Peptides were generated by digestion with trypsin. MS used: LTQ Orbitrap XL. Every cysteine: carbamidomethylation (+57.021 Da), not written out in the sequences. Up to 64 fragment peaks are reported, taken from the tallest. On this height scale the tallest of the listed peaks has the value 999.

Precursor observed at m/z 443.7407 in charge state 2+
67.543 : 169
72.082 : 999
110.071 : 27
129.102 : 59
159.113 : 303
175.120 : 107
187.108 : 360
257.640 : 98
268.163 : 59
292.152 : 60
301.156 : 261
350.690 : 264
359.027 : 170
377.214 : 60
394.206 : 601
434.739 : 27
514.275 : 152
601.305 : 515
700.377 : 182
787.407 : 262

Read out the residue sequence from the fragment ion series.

Precursor: m/z 443.7407; charge: 2+; neutral mass: 885.467 Da.

y series from the C-terminal end, starting value H2O + H+ (19.018):
y1 175.120: +156.102 = R
y3 377.214: +202.094 = possibly A + M, or T + T
y4 514.275: +137.061 = H
y5 601.305: +87.030 = S
y6 700.377: +99.072 = V
y7 787.407: +87.030 = S
MH+ minus the last y ion: 99.07 = V

Reading, N- to C-terminus: VSVSH[202.094]R (unresolved stretches are given as masses).

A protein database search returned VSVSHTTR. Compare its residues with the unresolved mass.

Gap 202.094 -> TT (202.095)
The peptide's calculated mass is 885.467 Da.

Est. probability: 99%
Fragment matches: imm V (72.082), imm H (110.071), a2+ (159.113), y1+ (175.120), b2+ (187.108), y4++ (257.640), b3-H2O+ (268.163), y5-H2O++ (292.152), y5++ (301.156), y6++ (350.690), y3+ (377.214), y7++ (394.206), parent-H2O++ (434.739), y4+ (514.275), y5+ (601.305), y6+ (700.377), y7+ (787.407)